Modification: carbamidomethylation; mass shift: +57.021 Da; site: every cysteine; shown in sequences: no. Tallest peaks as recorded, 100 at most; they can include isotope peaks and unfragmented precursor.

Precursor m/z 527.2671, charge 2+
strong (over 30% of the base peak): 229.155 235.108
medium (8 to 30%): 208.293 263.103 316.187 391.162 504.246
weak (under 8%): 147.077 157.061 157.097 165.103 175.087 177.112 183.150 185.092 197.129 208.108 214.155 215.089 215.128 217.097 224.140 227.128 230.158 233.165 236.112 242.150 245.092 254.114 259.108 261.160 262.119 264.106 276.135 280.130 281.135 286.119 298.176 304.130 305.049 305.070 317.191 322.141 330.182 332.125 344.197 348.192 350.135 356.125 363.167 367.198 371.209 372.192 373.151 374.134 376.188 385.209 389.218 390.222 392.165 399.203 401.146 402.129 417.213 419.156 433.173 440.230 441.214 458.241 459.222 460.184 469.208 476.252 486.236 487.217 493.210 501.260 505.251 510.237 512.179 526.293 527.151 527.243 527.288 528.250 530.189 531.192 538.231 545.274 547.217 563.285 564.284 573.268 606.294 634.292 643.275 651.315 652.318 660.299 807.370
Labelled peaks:
- 229.155: y2 +PL
- 316.187: y3 +S
- 263.103: b2 +DF
- 391.162: b3 +Q
- 504.246: b4 +L
- 651.315: b5 +F
- 298.176: y3-H2O
- 385.209: y4-H2O
- 245.092: b2-H2O
- 373.151: b3-H2O
- 374.134: b3-NH3
- 486.236: b4-H2O
- 487.217: b4-NH3
- 634.292: b5-NH3
- 807.370: b7-H2O
- 235.108: a2
- 363.167: a3
- 476.252: a4
- 157.097: internal SP-CO
- 185.092: internal SP
- 214.155: internal QL-CO
- 233.165: internal LF-CO
- 242.150: internal QL
- 261.160: internal LF
- 276.135: internal FQ
- 304.130: internal FSS-H2O
- 322.141: internal FSS
- 330.182: internal LFS-H2O
- 348.192: internal LFS
- 389.218: internal FQL
- 230.158: y2 13C
- 236.112: a2 13C
- 264.106: b2 13C
- 317.191: y3 13C
- 390.222: internal FQL 13C
- 392.165: b3 13C
- 505.251: b4 13C
- 652.318: b5 13C
Rank 1: DFQLFSSPL (almost certain)
Formula: C50H72N10O15 | Monoisotopic mass: 1052.5179 Da | Precursor mass error: +1.7 ppm | Bonds covered: 6 of 8 | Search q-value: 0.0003 | Protein: Serotransferrin (Tf, Q921I1) | Protein positions: 300-308 | Observed mass: 1052.520 Da | Residues whose order the peaks leave open: D1-F2, P8-L9

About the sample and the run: Source organism: Mus musculus. Experimental condition: material: cerebrospinal fluid. The sample was digested using trypsin. MS/MS on Q Exactive HF, fragmentation by HCD.